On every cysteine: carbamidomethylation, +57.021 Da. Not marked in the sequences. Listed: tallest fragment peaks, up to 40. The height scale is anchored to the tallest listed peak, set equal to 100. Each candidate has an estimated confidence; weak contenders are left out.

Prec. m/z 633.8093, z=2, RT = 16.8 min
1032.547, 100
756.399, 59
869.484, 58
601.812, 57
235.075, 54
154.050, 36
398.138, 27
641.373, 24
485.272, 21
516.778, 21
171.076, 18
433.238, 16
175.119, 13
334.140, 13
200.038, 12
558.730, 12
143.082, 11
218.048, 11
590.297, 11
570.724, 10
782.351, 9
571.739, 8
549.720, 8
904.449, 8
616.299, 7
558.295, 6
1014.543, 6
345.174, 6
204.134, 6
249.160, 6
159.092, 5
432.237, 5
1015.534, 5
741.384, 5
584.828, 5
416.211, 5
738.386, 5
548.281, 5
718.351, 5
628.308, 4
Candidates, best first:
1) SM(ox)YIDRPPSGK (prob. 99%)
PTMs: oxidation on M2
Intensity explained: 72%
Protein's organism: Homo sapiens
Assigned peaks: 171.076 b2-CH4SO, 204.134 y2, 235.075 b2, 334.140 b3-CH4SO, 398.138 b3, 485.272 y5, 516.778 y9++, 548.281 int(YIDR), 558.295 y10-CH4SO++, 590.297 y10++, 601.812 prec-CH4SO++, 641.373 y6, 718.351 b6-CH4SO, 738.386 y7-H2O, 756.399 y7, 782.351 b6, 869.484 y8, 1014.543 y9-H2O, 1032.547 y9

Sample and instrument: This sample is of Homo sapiens origin. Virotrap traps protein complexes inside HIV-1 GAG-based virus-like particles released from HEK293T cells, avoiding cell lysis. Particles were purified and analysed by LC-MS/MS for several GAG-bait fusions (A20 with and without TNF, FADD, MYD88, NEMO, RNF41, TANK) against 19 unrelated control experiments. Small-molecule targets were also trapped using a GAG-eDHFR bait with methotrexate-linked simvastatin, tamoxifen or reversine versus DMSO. Experimental condition: strain: HEK293T; material: virus-like particles; genotype: GAG-unrelated bait (control). Fragmentation by HCD.